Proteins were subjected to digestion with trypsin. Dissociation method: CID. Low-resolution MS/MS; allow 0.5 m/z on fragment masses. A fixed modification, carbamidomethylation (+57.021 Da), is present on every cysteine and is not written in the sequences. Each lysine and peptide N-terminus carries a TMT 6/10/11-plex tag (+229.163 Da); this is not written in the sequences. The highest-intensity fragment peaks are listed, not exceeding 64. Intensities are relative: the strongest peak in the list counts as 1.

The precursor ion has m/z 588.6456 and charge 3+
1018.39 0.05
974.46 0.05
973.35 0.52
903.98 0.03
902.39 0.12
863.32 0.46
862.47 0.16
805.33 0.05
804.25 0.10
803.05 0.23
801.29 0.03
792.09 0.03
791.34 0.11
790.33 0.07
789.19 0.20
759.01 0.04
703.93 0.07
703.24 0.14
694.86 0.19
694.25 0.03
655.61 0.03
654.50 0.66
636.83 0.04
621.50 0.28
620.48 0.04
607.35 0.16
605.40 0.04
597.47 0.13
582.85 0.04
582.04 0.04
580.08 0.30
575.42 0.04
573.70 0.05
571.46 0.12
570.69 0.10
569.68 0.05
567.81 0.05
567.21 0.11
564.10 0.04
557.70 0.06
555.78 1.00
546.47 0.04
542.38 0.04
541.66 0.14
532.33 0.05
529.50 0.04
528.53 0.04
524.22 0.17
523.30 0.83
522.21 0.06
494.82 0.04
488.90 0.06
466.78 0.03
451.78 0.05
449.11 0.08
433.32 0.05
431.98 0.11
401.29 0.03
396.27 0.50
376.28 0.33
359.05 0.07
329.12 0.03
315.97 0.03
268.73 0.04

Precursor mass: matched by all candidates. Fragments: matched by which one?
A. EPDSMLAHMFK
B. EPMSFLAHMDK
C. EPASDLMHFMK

EPDSMLAHMFK, option A. Totals of matched b and y ions: 17 for A, 8 for B and 10 for C.

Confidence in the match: 99%
Interpreted peaks: y1+ (376.28), y4++ (396.27), y5++ (431.98), b6++ (451.78), y2+ (523.30), y2+ M+1 (524.22), b8++ (555.78), b3+ (571.46), y8++ (597.47), b9++ (621.50), y3+ (654.50), y3+ M+1 (655.61), y10++ (703.24), b5+ (789.19), b5+ M+1 (790.33), y4+ (791.34), y5+ (862.47), b6+ (902.39), b7+ (973.35), b7+ M+1 (974.46)